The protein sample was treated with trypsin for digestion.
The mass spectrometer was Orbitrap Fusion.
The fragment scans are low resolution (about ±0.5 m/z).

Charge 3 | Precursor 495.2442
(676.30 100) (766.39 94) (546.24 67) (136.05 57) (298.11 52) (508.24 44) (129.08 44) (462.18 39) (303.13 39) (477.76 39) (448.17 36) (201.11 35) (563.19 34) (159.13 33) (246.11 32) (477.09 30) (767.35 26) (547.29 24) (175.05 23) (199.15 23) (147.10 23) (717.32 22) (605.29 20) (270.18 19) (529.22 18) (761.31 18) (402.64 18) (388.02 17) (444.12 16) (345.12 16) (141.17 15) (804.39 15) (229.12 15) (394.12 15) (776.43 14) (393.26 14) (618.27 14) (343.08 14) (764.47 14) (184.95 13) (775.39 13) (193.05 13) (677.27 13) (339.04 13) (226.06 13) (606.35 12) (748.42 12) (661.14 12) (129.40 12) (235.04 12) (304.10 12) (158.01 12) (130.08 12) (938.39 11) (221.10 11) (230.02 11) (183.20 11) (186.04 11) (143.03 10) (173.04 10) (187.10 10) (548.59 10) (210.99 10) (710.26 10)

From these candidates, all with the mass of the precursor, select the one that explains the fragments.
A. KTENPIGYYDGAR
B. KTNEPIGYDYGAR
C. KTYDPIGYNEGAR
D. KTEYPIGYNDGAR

KTYDPIGYNEGAR, option C. Ion types: b and y; matched: 5 for A, 5 for B, 12 for C and 6 for D.

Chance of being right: 99%
Ions assigned: 766.39 y7, 546.24 y5, 136.05 imm. Y, 508.24 b4, 303.13 y3, 246.11 y2, 767.35 y7 13C, 547.29 y5 13C, 175.05 y1, 605.29 b5, 529.22 y5-NH3, 229.12 y2-NH3, 393.26 b3, 775.39 b7, 938.39 b8